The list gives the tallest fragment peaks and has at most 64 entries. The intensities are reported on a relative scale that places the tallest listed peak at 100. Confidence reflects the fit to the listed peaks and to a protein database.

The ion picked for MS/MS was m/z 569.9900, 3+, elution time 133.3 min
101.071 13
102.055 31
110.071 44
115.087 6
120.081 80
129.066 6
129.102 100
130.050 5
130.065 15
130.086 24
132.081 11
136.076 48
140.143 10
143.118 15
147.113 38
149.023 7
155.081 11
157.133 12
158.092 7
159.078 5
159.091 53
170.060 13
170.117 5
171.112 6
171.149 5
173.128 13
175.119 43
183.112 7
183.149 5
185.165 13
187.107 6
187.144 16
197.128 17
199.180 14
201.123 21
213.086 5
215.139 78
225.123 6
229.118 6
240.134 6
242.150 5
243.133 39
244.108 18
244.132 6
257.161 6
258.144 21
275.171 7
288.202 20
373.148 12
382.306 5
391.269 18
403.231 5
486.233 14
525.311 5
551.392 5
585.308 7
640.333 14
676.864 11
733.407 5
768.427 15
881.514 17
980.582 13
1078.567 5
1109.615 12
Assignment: IELGWEVIKDHLQK
P(correct): 0.90
Calculated mass: 1706.9356 Da
Precursor error: +7.4 ppm
Matched intensity: 52%
Bonds covered: 10 of 13
Protein: Serine-protein kinase ATM (ATM, Q13315)
Residues: 389-402
Protein's organism: Homo sapiens
Neutral mass: 1706.948 Da
Order not shown by the fragments: I1-E2, G4-W5, H11-L12
Assignments:
ion	m/z
y1-H2O	129.102
a2	215.139
immonium W	159.091
immonium H	110.071
b2	243.133
y1	147.113
immonium E	102.055
y1-NH3	130.086
y2-NH3	258.144
y7	881.514
y6	768.427
y5	640.333
int(ELGW)	486.233
y8	980.582
immonium Q	101.071
y9	1109.615
int(GWE)	373.148
y11²⁺	676.864
y2	275.171
y2-H2O	257.161
b2-H2O	225.123
y4	525.311
y12²⁺	733.407

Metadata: Species sampled: Homo sapiens. Enzyme: trypsin. Fragment ions were generated by HCD.